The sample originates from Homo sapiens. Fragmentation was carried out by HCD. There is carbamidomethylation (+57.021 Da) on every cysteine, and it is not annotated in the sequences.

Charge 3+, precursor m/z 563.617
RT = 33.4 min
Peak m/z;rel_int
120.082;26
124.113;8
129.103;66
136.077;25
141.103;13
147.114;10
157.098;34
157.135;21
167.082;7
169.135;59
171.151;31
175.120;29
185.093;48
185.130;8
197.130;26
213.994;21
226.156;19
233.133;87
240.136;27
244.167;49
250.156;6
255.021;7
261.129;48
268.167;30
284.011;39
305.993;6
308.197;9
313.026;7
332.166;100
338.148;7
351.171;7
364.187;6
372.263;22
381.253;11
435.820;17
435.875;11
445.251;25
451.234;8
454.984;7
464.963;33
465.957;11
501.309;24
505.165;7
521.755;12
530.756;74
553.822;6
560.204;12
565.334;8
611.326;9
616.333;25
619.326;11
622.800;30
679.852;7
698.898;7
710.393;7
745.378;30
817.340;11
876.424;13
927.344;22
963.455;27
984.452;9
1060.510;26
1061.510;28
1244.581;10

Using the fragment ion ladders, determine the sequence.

Charge 3+ and m/z 563.617 put the neutral mass of the precursor at 1687.829 Da.

Here is the y series, read from the C-terminus and starting from water plus a proton (19.018):
y1 147.114: +128.096 = K
y2 244.167: +97.053 = P
y3 372.263: +128.096 = K
y4 501.309: +129.046 = E
y5 616.333: +115.024 = D
y6 745.378: +129.045 = E
y7 876.424: +131.046 = M
y8 963.455: +87.031 = S
y9 1060.510: +97.055 = P
y11 1244.581: +184.071 = a gap consistent with P + S
Subtracting the last y ion from MH+: 444.26 = residues not identified by this step

b series, reading in from the N-terminus, initial value a proton (1.007):
b2 261.129: +260.122 = a gap consistent with L/I + M(+15.99), or P + Y
b3 332.166: +71.037 = A
b4 445.251: +113.085 = L/I

Putting the steps together: [260.122 Da]AL[184.071 Da]PSMEDEKPK. This is not a full sequence. Mass does not tell L from I, so L stands for either.

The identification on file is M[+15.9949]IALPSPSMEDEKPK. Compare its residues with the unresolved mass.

260.122: M[+15.9949]I, 260.119 by calculation
184.071: PS, 184.085 by calculation
The peptide's calculated mass is 1687.816 Da.

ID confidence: near certain, 99%
Fragment ions: 129.103 [y1-H2O+], 147.114 [y1+], 157.098 [int PS-CO], 157.135 [int IA-CO], 167.082 [int PS-H2O], 185.093 [int PS], 185.130 [int IA], 197.130 [b2-CH4SO+], 226.156 [y2-H2O+], 233.133 [a2+], 244.167 [y2+], 261.129 [b2+], 268.167 [b3-CH4SO+], 332.166 [b3+], 364.187 [y6-H2O++], 372.263 [y3+], 381.253 [b4-CH4SO+], 445.251 [b4+], 501.309 [y4+], 505.165 [int MEDE], 521.755 [y9-H2O++], 530.756 [y9++], 560.204 [int PSMED], 611.326 [b6-H2O+], 616.333 [y5+], 622.800 [y11++], 745.378 [y6+], 876.424 [y7+], 963.455 [y8+], 1060.510 [y9+], 1061.510 [y9+ iso1], 1244.581 [y11+]